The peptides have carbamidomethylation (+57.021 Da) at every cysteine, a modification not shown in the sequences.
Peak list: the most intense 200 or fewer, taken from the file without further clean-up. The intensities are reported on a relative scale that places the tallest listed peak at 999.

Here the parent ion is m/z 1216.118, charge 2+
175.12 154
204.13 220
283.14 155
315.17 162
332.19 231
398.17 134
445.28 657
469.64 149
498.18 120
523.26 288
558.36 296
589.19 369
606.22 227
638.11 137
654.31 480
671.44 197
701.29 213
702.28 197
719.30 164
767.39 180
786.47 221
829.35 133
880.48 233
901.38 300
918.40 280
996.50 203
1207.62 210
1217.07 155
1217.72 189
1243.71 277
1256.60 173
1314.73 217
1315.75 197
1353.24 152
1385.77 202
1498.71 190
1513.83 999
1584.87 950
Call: QTSCELQAGAAAACLLDLIIQGK
Conf.: 99%
Molecular formula: C102H175N29O35S2; Calculated monoisotopic mass: 2430.2247 Da; Backbone bonds with an ion: 13 of 22; Source protein: Uncharacterized protein (NEMVEDRAFT_v1g247874, A7SX05); Residues: 68-90; Organism: Nematostella vectensis
Explained peaks: 204.13 = y2+ | 315.17 = y3-NH3+ | 332.19 = y3+ | 445.28 = y4+ | 558.36 = y5+ | 589.19 = b5-NH3+ | 606.22 = b5+ | 671.44 = y6+ | 701.29 = b6-H2O+ | 702.28 = b6-NH3+ | 719.30 = b6+ | 786.47 = y7+ | 829.35 = b7-H2O+ | 901.38 = b8-NH3+ | 918.40 = b8+ | 1207.62 = prec-NH3++ | 1243.71 = y11+ | 1314.73 = y12+ | 1385.77 = y13+ | 1513.83 = y15+ | 1584.87 = y16+

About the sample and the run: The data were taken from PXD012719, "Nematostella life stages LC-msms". The sample is from Nematostella vectensis. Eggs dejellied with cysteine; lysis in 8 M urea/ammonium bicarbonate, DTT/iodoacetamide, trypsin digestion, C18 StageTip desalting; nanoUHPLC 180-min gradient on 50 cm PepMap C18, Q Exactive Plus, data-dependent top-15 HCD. Digestion enzyme: trypsin. Charge deconvolution was applied to those fragments whose charge was readable.